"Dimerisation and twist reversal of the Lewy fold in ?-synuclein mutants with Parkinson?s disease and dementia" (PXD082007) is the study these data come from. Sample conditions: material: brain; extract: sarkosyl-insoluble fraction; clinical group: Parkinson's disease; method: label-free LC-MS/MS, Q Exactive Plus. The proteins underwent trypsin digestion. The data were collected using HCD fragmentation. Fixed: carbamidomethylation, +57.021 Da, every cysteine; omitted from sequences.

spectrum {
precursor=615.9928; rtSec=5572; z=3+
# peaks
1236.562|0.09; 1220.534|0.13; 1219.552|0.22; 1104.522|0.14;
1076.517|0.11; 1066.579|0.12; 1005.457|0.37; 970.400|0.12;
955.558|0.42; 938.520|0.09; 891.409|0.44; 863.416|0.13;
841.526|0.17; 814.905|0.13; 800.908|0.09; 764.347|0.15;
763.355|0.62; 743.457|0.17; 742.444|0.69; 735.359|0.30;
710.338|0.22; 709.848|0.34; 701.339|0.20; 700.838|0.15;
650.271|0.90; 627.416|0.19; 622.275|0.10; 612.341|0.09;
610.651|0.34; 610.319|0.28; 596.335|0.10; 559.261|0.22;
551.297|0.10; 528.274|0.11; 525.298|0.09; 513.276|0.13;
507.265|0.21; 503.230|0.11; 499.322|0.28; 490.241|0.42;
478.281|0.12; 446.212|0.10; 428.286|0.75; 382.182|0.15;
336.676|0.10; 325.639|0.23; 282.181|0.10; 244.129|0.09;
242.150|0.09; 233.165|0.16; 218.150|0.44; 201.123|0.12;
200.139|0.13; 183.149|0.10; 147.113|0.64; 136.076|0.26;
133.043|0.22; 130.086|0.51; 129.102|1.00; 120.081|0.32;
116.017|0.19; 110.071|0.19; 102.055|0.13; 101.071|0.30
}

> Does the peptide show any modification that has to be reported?
No, nothing to report.

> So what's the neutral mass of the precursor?
From (m/z − 1.00728) × 3 we get 1844.957 Da.

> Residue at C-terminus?
Lysine (K)

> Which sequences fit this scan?
REGFCLQNVDKAPLAK [firm, 99%]

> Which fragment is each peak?
immonium Q 101.071, immonium E 102.055, immonium F 120.081, y1-H2O 129.102, y1-NH3 130.086, immonium C(cam) 133.043, y1 147.113, y2-H2O 200.139, y2-NH3 201.123, y2 218.150, internal-LQ 242.150, internal-DK 244.129, internal-APL 282.181, b5^2 325.639, b6^2 382.182, y4 428.286, b7^2 446.212, y9^2 478.281, b4 490.241, y5 499.322, b8^2 503.230, prec-NH3^3 610.319, prec-NH3^3 M+1 610.651, a5 622.275, y6 627.416, b5 650.271, b12-H2O^2 700.838, b12-NH3^2 701.339, b12^2 709.848, a6 735.359, y7 742.444, b6 763.355, b14^2 814.905, a7 863.416, b7 891.409, y9-NH3 938.520, y9 955.558, b8 1005.457, y10-NH3 1066.579, b9 1104.522, b10 1219.552

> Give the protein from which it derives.
Ribosomal protein S6 kinase alpha-5 (RPS6KA5, O75582), residues 727 to 742.

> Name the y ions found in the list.
y1, y2, y4, y5, y6, y7 and y9.

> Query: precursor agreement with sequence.
The calculated m/z equals 615.9928; accordingly, the error equals -0.1 ppm.